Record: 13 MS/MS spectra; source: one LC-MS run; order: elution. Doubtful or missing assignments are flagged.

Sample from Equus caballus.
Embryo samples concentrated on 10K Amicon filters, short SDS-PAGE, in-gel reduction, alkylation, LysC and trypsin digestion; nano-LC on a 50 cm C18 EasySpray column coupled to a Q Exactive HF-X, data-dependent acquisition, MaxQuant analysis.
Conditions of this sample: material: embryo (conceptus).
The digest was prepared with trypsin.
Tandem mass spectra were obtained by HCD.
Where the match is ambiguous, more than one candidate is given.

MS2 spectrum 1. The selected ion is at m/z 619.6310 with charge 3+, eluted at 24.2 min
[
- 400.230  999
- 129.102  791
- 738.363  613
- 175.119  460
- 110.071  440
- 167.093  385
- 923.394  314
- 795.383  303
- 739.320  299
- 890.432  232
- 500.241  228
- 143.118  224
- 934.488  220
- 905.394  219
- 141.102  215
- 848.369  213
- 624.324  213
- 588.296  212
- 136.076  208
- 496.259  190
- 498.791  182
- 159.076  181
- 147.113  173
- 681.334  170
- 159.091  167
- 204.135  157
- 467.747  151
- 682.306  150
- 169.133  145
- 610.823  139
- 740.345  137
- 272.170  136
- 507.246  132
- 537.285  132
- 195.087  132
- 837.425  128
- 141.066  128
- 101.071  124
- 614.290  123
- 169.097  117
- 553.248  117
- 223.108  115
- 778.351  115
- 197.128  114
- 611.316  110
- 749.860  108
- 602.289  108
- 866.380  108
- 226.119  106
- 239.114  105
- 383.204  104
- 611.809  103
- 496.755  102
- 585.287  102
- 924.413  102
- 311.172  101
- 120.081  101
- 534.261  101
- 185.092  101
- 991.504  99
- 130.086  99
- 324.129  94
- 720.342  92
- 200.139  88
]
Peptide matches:
#1 WATHGE(+57.02)PSPVNSHPQR: speculative
Peak annotations:
y3: 400.230
y6: 738.363
y1: 175.119
imm H: 110.071
b8: 923.394
b6: 739.320
y13^3: 500.241
y8: 934.488
b8-18: 905.394
y5: 624.324
y12^2: 681.334
imm W: 159.091
y8^2: 467.747
y4: 537.285
y7: 837.425
imm Q: 101.071
b5: 553.248
y13^2: 749.860
y3-17: 383.204
int PVN: 311.172
y6-18: 720.342

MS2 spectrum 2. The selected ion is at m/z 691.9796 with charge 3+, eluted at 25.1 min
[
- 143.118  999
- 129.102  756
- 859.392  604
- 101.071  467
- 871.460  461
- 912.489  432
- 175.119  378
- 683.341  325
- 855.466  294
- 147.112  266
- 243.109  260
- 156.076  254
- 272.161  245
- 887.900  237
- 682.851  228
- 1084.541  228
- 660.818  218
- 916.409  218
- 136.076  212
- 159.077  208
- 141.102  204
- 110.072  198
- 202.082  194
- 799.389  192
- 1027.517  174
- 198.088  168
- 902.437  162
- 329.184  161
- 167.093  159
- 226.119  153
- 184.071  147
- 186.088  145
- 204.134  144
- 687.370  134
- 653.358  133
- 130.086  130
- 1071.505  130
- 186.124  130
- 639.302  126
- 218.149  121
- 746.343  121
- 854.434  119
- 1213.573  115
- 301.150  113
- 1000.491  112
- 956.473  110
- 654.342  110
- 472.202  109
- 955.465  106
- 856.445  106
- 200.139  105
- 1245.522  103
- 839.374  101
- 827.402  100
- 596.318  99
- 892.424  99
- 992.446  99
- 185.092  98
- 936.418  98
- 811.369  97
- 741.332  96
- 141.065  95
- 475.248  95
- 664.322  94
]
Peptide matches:
#1 (+57.02)-ANNPEQNRLSEC(+57.02)EEQAK: speculative
#2 ANNPE(+57.02)QNRLSEC(+57.02)EEQAK: speculative
The doubt is over which residue is modified.
Peak annotations (first sequence):
y1-18: 129.102
y14^2: 859.392
a1: 101.071
y1: 147.112
b2: 243.109
y15^2: 916.409
y3-17: 329.184
y1-17: 130.086
y2: 218.149
y12^2: 746.343
y2-18: 200.139
y4: 475.248

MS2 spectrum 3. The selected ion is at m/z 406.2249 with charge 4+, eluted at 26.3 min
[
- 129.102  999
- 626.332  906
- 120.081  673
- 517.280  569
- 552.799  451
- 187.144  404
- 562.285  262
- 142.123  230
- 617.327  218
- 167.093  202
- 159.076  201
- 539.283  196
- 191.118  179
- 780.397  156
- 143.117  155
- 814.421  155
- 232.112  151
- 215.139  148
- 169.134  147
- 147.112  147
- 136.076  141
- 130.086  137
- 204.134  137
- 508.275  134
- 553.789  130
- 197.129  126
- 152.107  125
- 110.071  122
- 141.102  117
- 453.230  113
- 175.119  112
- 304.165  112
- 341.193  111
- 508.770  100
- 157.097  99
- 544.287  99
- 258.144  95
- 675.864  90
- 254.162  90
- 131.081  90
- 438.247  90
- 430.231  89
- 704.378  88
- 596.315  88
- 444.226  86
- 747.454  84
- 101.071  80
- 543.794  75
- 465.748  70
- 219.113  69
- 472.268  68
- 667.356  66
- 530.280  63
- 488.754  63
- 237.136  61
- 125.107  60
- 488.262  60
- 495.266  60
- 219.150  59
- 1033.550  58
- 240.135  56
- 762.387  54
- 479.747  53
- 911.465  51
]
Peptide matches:
#1 LTGVFAPRPSTGPH(+57.02)K: fair
Peak annotations:
y1-18: 129.102
y11^2: 626.332
imm F: 120.081
y9^2: 517.280
y10^2: 552.799
a2: 187.144
y11-18^2: 617.327
int TG: 159.076
int FA-28: 191.118
y7: 780.397
b2: 215.139
y1: 147.112
y1-17: 130.086
y9-18^2: 508.275
b2-18: 197.129
imm H: 110.071
int GVF: 304.165
y2: 341.193
y9-17^2: 508.770
int GV: 157.097
y10-17^2: 544.287
int TGV: 258.144
y12^2: 675.864
int PR: 254.162
int TG-28: 131.081
y3: 438.247
y13^2: 704.378
y5: 596.315
y10-18^2: 543.794
int FA: 219.113
int FAPR: 472.268
y12-17^2: 667.356
y4: 495.266
y9: 1033.550
int TGV-18: 240.135
y7-18: 762.387

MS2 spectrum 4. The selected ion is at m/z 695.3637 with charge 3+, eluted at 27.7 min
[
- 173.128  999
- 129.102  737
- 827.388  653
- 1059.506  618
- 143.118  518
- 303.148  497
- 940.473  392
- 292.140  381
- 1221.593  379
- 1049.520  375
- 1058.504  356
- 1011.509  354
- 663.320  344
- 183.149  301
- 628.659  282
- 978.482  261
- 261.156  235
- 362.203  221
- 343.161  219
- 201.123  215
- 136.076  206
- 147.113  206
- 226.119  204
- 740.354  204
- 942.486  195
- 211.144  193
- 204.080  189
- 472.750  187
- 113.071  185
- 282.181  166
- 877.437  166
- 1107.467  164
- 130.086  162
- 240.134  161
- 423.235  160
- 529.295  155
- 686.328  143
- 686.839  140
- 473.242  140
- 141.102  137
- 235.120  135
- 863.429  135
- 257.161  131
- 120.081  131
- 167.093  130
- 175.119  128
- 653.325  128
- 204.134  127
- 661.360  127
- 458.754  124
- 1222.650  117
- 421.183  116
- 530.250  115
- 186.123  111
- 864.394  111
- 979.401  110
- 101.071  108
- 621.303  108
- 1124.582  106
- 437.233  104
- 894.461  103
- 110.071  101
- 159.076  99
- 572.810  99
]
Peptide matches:
#1 SLPH(+57.02)ENKPLALSSYQTNK: tentative
#2 SLPHE(+57.02)NKPLALSSYQTNK: speculative
The doubt is over which residue is modified.
Peak annotations (first sequence):
a2: 173.128
y1-18: 129.102
y7: 827.388
y8: 940.473
y9: 1011.509
int PH(+57.02)ENK: 663.320
y16^3: 628.659
y2: 261.156
y3: 362.203
b2: 201.123
imm Y: 136.076
y1: 147.113
y6: 740.354
y16^2: 942.486
int PLA: 282.181
y1-17: 130.086
b7: 863.429
y5: 653.325
int PH(+57.02)E: 421.183
imm Q: 101.071
b5: 621.303
imm H: 110.071
b10^2: 572.810

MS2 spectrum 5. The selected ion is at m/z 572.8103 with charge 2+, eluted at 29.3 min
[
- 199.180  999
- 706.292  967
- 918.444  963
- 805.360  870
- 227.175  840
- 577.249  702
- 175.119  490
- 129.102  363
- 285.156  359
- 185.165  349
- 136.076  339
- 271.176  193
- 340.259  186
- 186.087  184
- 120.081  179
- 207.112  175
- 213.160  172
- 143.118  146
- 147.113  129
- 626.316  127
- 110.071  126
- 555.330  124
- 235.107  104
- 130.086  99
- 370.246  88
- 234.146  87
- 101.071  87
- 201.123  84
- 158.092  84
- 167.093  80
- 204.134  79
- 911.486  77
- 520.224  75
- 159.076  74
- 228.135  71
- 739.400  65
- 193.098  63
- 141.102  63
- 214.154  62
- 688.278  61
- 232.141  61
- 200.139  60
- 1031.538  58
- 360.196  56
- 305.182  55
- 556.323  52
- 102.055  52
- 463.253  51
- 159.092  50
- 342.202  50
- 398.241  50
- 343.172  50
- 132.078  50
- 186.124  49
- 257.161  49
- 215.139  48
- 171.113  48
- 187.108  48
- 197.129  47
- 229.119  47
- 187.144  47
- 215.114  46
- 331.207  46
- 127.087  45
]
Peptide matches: not identified

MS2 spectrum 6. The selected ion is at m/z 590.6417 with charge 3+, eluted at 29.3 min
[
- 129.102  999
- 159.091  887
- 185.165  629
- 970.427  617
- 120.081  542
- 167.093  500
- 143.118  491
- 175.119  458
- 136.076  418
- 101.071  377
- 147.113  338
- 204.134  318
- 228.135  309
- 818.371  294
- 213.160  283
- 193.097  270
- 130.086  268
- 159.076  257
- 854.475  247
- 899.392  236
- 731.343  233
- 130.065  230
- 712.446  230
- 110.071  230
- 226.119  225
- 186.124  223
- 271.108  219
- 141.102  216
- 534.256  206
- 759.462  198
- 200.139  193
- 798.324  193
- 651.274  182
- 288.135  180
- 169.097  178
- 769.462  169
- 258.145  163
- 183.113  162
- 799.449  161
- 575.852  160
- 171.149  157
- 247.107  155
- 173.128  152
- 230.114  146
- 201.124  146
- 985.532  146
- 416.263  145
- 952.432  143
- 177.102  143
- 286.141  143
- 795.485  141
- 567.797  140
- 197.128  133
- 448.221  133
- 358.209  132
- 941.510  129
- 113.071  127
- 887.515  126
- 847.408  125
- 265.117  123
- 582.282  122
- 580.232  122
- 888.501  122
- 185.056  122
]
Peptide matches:
#1 VVQPTQVTVSGNVD(+57.02)NR: speculative
Peak annotations:
y1: 175.119
imm Q: 101.071
y7: 818.371
y6: 731.343
a2: 171.149

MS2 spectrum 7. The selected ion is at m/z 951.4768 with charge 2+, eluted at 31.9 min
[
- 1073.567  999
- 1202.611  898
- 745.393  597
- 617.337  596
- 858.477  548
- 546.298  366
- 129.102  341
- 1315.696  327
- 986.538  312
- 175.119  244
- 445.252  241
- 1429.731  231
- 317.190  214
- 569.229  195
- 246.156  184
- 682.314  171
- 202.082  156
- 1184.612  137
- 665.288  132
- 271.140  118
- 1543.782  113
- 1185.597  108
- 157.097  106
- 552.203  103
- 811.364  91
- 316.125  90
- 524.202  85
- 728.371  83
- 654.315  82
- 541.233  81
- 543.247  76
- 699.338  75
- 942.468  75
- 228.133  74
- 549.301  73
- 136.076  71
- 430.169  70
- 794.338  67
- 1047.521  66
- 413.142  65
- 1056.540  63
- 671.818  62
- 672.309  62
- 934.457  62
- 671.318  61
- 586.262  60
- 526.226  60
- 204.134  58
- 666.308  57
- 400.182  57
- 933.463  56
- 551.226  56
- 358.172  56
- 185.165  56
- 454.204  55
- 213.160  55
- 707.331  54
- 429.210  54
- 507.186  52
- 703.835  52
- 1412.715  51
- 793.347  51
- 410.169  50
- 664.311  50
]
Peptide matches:
#1 GVNSNNLESQLQATQAAR isolated at M+1: firm
Elemental formula: C76H129N27O30
Peak annotations:
y10: 1073.567
y11: 1202.611
y7: 745.393
y6: 617.337
y8: 858.477
y5: 546.298
a2: 129.102
y12: 1315.696
y9: 986.538
y1: 175.119
y4: 445.252
y13: 1429.731
y3: 317.190
b6-17: 569.229
y2: 246.156
b7-17: 682.314
int NS: 202.082
b3: 271.140
y14: 1543.782
b2: 157.097
b8-17: 811.364
int NSN: 316.125
y7-17: 728.371
b7: 699.338
parent-17^2: 942.468
int NL: 228.133
int NSNN: 430.169
y10-17: 1056.540
b6: 586.262
b4: 358.172
b5-18: 454.204
int SNNL: 429.210
y13-17: 1412.715

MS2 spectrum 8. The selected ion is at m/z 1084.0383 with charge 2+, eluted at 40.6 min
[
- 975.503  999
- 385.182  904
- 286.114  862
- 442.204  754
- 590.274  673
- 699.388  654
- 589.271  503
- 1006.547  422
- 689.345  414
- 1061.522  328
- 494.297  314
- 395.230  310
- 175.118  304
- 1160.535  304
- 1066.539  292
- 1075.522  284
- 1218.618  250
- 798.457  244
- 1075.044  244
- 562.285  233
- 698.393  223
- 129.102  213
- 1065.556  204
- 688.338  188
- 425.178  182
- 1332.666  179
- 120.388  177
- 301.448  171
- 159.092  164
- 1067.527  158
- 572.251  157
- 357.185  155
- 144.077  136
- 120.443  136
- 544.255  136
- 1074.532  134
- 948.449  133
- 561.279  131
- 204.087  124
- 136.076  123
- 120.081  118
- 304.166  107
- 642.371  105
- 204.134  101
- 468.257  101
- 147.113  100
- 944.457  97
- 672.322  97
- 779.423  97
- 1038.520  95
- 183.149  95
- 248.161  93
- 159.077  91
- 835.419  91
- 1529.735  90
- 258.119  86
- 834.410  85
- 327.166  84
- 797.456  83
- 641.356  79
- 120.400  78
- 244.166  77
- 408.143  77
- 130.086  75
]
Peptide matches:
#1 TDINSFRNPDNIAAWYLR isolated at M+1: good
Elemental formula: C97H144N28O29
Peak annotations:
y16^2: 975.503
y8: 1006.547
y1: 175.118
b10: 1160.535
y10: 1218.618
y11: 1332.666
imm W: 159.092
b10-17^2: 572.251
parent-18^2: 1074.532
b8: 948.449
imm Y: 136.076
imm F: 120.081
y6: 779.423
b7 isotope: 835.419
b14: 1529.735
b7: 834.410

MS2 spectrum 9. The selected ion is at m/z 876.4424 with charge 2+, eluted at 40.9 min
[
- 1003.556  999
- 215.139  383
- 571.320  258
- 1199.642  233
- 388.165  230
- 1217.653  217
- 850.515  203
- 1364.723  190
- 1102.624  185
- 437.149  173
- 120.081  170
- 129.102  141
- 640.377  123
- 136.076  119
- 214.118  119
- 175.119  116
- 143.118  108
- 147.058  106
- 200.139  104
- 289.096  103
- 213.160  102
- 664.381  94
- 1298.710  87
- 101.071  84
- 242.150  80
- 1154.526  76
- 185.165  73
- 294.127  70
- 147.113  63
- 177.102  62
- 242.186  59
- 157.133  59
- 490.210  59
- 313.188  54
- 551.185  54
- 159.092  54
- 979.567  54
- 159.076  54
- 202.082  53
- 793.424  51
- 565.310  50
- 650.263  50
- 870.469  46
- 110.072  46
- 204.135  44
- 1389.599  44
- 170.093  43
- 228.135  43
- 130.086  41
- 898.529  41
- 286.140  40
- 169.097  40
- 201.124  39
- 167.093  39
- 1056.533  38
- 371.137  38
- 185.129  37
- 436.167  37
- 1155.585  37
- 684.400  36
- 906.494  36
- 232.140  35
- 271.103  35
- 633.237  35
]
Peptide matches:
#1 (+43.01)-VNMFDVPLEVQYVR: tentative
Peak annotations:
y8: 1003.556
y10-18: 1199.642
b3: 388.165
y10: 1217.653
y11: 1364.723
y9: 1102.624
imm F: 120.081
imm Y: 136.076
y1: 175.119
int VQ-28: 200.139
y5: 664.381
imm Q: 101.071
y6: 793.424
y4: 565.310
b5: 650.263
int VQ: 228.135
b3-17: 371.137
b5-17: 633.237

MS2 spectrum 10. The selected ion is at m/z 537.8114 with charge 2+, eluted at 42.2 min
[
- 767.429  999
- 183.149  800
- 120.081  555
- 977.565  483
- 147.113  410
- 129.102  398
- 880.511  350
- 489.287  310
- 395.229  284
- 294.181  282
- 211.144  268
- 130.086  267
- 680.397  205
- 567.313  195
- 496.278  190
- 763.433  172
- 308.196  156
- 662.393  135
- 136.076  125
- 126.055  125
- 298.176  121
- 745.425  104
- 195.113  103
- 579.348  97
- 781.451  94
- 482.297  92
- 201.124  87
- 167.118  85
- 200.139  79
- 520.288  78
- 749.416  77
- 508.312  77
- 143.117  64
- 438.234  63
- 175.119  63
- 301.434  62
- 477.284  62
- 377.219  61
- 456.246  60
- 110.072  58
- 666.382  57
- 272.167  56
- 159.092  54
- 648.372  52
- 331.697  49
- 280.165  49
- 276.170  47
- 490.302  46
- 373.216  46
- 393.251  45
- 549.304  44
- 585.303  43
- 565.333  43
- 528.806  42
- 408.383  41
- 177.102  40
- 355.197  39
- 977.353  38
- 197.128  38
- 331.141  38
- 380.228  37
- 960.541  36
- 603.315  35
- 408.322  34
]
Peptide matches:
#1 PPISLATTFK: firm
Elemental formula: C51H83N11O14
Peak annotations:
y7: 767.429
int PI-28: 183.149
imm F: 120.081
y9: 977.565
y1: 147.113
y1-18: 129.102
y8: 880.511
y9^2: 489.287
b4: 395.229
y2: 294.181
int PI: 211.144
y1-17: 130.086
b7: 680.397
y5: 567.313
y4: 496.278
b8-18: 763.433
b3: 308.196
b7-18: 662.393
int PIS: 298.176
b2: 195.113
b6: 579.348
b8: 781.451
int PISLA: 482.297
int IS: 201.124
a2: 167.118
y7-18: 749.416
b5: 508.312
b4-18: 377.219
y6-18^2: 331.697
int PIS-18: 280.165
y2-18: 276.170
b5-18: 490.302
y5-18: 549.304
parent-18^2: 528.806
b2-18: 177.102
y9-17: 960.541

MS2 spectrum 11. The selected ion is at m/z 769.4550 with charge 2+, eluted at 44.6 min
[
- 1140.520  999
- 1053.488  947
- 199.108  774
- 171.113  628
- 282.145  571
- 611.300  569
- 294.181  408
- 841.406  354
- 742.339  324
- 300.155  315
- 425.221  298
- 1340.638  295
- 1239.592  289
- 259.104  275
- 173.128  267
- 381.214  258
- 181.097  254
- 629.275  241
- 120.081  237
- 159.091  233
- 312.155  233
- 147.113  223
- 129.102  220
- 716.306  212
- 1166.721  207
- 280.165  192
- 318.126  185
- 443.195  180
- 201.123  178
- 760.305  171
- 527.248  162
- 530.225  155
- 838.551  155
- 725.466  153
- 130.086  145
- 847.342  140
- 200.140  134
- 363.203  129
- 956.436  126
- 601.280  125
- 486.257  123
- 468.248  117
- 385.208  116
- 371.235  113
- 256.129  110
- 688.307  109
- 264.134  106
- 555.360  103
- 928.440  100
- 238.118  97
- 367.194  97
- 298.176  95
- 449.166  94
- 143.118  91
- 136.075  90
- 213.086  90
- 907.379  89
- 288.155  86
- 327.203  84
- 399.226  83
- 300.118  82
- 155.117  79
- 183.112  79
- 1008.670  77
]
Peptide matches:
#1 (+57.02)-SNIGTGILGLPLAVR: speculative
Peak annotations:
b2: 259.104
y12: 1166.721
y8: 838.551
y7: 725.466
y5: 555.360

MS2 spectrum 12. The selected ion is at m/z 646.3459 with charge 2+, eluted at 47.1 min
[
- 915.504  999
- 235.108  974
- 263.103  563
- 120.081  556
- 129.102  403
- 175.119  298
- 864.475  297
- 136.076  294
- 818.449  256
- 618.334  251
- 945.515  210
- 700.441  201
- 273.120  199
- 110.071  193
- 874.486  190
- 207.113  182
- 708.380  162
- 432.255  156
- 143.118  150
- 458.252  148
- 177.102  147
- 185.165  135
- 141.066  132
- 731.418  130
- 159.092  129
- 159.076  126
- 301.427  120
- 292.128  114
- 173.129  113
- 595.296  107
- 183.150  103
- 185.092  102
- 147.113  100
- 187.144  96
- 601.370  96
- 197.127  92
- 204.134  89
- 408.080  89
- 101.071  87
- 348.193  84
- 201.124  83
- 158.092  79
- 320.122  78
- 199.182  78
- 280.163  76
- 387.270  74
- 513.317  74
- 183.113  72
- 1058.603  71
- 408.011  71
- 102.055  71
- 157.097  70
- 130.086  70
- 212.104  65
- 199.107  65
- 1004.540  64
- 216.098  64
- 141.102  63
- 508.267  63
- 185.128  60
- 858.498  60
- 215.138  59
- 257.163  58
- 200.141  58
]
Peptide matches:
#1 DFLPSLWASVR isolated at M+1: firm
Elemental formula: C61H91N15O16
Peak annotations:
y8: 915.504
a2: 235.108
b2: 263.103
imm F: 120.081
y1: 175.119
y7: 818.449
y5: 618.334
y4: 432.255
y8^2: 458.252
int AS-18: 141.066
y6: 731.418
imm W: 159.092
int AS: 159.076
int SL-28: 173.129
int PS: 185.092
a3: 348.193
int SL: 201.124
y1-17: 158.092
int SL-18: 183.113
int PS-28: 157.097
y2-17: 257.163

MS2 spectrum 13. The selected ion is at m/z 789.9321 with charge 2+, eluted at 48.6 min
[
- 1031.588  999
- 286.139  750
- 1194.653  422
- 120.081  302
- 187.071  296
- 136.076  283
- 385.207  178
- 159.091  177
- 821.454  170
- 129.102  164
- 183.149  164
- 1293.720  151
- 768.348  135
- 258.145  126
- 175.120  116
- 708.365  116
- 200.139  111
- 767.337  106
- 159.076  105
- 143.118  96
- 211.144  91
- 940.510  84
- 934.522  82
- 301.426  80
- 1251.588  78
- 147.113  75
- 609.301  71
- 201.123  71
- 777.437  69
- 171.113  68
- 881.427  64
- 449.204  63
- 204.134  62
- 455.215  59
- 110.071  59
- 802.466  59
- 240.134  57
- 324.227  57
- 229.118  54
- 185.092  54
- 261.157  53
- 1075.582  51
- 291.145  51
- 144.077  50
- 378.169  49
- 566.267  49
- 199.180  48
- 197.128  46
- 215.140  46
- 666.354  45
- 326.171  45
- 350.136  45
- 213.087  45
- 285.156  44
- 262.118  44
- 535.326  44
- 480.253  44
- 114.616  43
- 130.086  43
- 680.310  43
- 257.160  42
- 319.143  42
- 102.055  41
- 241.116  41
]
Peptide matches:
#1 DAVVYPILVE(+57.02)FTR: tentative
Peak annotations:
y8: 1031.588
b3: 286.139
y9: 1194.653
imm F: 120.081
b2: 187.071
imm Y: 136.076
b4: 385.207
y6: 821.454
int PI-28: 183.149
y10: 1293.720
a3: 258.145
y1: 175.120
y5: 708.365
a2: 159.076
int AV-28: 143.118
int PI: 211.144
y7: 934.522
y4: 609.301
int AV: 171.113
int PIL: 324.227